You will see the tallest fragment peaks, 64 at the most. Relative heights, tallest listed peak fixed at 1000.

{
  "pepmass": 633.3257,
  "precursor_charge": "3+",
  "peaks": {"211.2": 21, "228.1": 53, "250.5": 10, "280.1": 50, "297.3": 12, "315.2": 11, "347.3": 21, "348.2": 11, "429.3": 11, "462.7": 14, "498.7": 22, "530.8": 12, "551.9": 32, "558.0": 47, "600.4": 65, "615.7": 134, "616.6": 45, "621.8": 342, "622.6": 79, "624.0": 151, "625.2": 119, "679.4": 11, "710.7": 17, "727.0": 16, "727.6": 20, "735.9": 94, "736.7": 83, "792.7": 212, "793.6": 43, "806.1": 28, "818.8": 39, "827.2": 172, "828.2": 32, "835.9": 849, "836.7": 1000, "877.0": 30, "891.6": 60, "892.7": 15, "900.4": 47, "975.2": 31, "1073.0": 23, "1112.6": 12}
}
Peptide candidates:
* VQSLNIENGSEKHDLSK, 0.99
Calculated mass: 1896.9541 Da
Precursor error: +0.6 ppm
Intensity explained: 46%
Cleavages seen: 6 of 16
Protein's organism: Homo sapiens
Assignments: 347.3 y3; 621.8 y11^2+; 735.9 y13^2+; 792.7 y14^2+; 835.9 y15^2+; 900.4 y16^2+; 600.4 y16^3+; 228.1 b2; 827.2 y15-H2O^2+; 211.2 b2-NH3

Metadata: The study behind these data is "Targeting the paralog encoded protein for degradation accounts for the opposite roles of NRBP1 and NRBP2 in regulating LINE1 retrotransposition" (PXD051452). The analysed material came from Homo sapiens. Recorded for this sample: strain: MCF-7; material: cells; extract: immunoprecipitate, in-gel trypsin digest. The proteins underwent trypsin digestion. MS2 resolution: low (0.5 m/z tolerance).